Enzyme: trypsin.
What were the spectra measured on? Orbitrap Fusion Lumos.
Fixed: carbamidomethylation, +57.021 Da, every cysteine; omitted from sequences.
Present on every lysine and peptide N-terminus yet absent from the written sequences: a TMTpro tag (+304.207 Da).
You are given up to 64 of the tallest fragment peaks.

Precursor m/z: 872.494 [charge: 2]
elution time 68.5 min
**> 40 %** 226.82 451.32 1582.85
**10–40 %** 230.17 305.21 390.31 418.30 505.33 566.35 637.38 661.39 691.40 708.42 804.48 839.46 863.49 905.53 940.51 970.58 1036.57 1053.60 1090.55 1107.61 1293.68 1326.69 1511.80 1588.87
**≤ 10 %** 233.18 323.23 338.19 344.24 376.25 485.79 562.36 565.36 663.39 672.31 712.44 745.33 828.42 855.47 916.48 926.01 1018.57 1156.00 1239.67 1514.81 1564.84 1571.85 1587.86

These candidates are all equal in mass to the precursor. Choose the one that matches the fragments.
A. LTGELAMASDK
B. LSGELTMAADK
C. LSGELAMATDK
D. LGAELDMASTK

The peptide is LSGELTMAADK (B).

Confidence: firm
Assigned peaks:
y1 +K 451.32
y2 +D 566.35
y3 +A 637.38
y4 +A 708.42
y5 +M 839.46
y6 +T 940.51
y7 +L 1053.60
y9 +GE 1239.67
y10 +S 1326.69
b1 +L 418.30
b2 +S 505.33
b3 +G 562.36
b4 +E 691.40
b5 +L 804.48
b6 +T 905.53
b7 +M 1036.57
b8 +A 1107.61
b10 +AD 1293.68
b7-18 1018.57
a1 390.31
precursor-18^2+ 863.49
tag ion 305.21